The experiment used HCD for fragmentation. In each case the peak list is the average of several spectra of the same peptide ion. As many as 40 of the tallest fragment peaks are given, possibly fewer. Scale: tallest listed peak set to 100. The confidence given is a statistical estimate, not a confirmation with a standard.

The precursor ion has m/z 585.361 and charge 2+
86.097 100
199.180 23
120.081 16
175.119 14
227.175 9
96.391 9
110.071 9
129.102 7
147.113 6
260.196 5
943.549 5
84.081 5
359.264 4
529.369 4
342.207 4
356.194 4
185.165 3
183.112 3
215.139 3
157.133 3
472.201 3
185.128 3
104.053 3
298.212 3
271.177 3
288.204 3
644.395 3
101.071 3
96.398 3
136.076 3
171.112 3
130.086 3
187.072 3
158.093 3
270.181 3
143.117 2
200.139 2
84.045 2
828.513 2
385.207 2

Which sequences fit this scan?
ILDALN[Deamidated]GLVLK, probability 0.99

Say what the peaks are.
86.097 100 imm L/I
199.180 23 a2+
120.081 16 ?
175.119 14 ?
227.175 9 b2+
96.391 9 ?
110.071 9 ?
129.102 7 y1-H2O+
147.113 6 y1+
260.196 5 y2+
943.549 5 y9+
84.081 5 imm K-NH3
359.264 4 y3+
529.369 4 y5+
342.207 4 b3+
356.194 4 ?
185.165 3 ?
183.112 3 ?
215.139 3 ?
157.133 3 int(AL-CO)
472.201 3 ?
185.128 3 int(AL)
104.053 3 ?
298.212 3 ?
271.177 3 ?
288.204 3 ?
644.395 3 y6+
101.071 3 ?
96.398 3 ?
136.076 3 ?
171.112 3 int(GL)
130.086 3 y1-NH3+
187.072 3 int(DA)
158.093 3 ?
270.181 3 int(GLV)
143.117 2 int(GL-CO)
200.139 2 ?
84.045 2 ?
828.513 2 y8+
385.207 2 int(N[Deamidated]GLV)